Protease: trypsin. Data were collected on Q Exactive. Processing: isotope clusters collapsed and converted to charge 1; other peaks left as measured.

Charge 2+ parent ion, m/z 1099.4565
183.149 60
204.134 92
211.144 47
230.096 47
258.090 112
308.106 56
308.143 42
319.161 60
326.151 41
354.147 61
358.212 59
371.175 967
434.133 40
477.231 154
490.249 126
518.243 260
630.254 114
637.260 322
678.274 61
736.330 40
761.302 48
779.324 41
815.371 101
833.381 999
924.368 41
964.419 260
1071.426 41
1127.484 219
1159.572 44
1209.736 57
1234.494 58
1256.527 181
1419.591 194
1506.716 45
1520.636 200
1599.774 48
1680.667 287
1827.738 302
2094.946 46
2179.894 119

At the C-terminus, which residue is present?
Lysine, K.

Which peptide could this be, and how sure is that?
C(cam)PIFC(cam)TYEYMPVC(cam)GTDGK [0.99]

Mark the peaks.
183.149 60 internal PI-CO
204.134 92 y2
211.144 47 internal PI
230.096 47 a2
258.090 112 b2
308.106 56 internal FC(cam)
308.143 42 unassigned
319.161 60 y3
326.151 41 unassigned
354.147 61 unassigned
358.212 59 internal PIF
371.175 967 b3
434.133 40 internal C(cam)GTD
477.231 154 y5
490.249 126 a4
518.243 260 b4
630.254 114 internal PVC(cam)GTD
637.260 322 y6
678.274 61 b5
736.330 40 y7
761.302 48 unassigned
779.324 41 b6
815.371 101 y8-H2O
833.381 999 y8
924.368 41 b7-H2O
964.419 260 y9
1071.426 41 b8
1127.484 219 y10
1159.572 44 unassigned
1209.736 57 unassigned
1234.494 58 b9
1256.527 181 y11
1419.591 194 y12
1506.716 45 unassigned
1520.636 200 y13
1599.774 48 unassigned
1680.667 287 y14
1827.738 302 y15
2094.946 46 unassigned
2179.894 119 unassigned

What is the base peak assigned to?
m/z 833.381: y8, the last 8 residues (PVCGTDGK), charge 1+.

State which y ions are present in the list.
y2, y3, y5, y6, y7, y8, y9, y10, y11, y12, y13, y14 and y15.

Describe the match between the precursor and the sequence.
The theoretical value, m/z 1099.4567, yields a relative error of -0.2 ppm.

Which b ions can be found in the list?
b2, b3, b4, b5, b6, b8 and b9.